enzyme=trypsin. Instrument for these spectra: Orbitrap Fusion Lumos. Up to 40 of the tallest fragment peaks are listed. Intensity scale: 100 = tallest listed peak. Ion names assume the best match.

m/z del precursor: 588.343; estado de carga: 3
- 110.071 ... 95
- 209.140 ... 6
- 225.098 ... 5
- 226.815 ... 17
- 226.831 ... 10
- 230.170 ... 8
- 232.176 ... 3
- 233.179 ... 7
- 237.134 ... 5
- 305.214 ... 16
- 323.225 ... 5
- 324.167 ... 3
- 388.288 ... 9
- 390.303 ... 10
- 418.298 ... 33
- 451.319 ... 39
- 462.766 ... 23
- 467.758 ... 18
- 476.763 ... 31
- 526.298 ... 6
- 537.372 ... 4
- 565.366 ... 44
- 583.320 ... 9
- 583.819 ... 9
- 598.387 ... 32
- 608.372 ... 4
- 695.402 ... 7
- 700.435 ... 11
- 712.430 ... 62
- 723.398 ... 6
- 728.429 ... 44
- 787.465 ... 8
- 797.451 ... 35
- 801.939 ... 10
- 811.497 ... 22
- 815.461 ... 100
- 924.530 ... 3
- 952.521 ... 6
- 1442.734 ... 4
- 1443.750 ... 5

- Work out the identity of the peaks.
  451.319 [y1 +K(+304.21)], 598.387 [y2 +F], 712.430 [y3 +N], 811.497 [y4 +V], 418.298 [b1 +(+304.21)-L], 565.366 [b2 +F], 728.429 [b3 +Y], 815.461 [b4 +S], 952.521 [b5 +H], 476.763 [b5 2+], 526.298 [b6 2+ +V], 583.320 [b7 2+ +N], 695.402 [y3-NH3], 797.451 [b4-H2O], 467.758 [b5-H2O 2+], 390.303 [a1], 537.372 [a2], 700.435 [a3], 787.465 [a4], 924.530 [a5], 209.140 [internal HV-CO], 225.098 [internal SH], 237.134 [internal HV], 324.167 [internal SHV], 110.071 [imm(H)], 305.214 [cleaved tag], 583.819 [b7 2+ isotope]

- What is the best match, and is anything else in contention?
  1. (+304.21)-LFYSHVNFK(+304.21) (very strong)